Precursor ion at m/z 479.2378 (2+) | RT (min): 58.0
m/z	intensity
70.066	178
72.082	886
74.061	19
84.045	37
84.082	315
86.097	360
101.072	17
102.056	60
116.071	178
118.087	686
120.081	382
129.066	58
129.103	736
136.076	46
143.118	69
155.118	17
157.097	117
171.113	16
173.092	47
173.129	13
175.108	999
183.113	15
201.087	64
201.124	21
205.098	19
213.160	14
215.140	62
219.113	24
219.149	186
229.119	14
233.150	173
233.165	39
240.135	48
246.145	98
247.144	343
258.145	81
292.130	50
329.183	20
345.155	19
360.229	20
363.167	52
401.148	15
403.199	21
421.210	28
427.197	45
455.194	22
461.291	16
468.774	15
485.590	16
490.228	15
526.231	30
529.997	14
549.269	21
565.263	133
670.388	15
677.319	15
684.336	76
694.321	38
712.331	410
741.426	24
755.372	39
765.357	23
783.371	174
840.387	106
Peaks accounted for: imm. V 72.082; imm. E-H2O 84.045; imm. K-NH3 84.082; internal AG-CO 101.072; imm. E 102.056; y1 118.087; imm. F 120.081; internal AG 129.066; imm. Y 136.076; y2-H2O 157.097; y2 175.108; internal GF 205.098; internal FA 219.113; b2-H2O 240.135; y3 246.145; b2 258.145; internal SGF 292.130; internal SGFA 363.167; b3-H2O 403.199; b3 421.210; internal YSGF 455.194; b4-H2O 490.228; b5 565.263; a6 684.336; b6-H2O 694.321; b6 712.331; a7 755.372; b7-H2O 765.357; b7 783.371; b8 840.387
Putative peptide: KEYSGFAGV
Chance of being right: 0.99
Modifications: none | Chemical formula: C44H64N10O14 | Theoretical neutral mass: 956.4603 Da | Intensity explained: 64% | Protein match: Bcl-2-associated transcription factor 1 (BCLAF1, Q9NYF8) | Residues the ladder does not order: K1-E2, S4-G5

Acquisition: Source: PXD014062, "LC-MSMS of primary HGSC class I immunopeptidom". Derived from Homo sapiens. Conditions of this sample: material: ovarian tumor tissue; clinical group: high-grade serous ovarian carcinoma; extract: MHC class I immunoprecipitated peptides (W6/32). Sample preparation did not include digestion with a protease. The spectra were recorded on Q Exactive HF.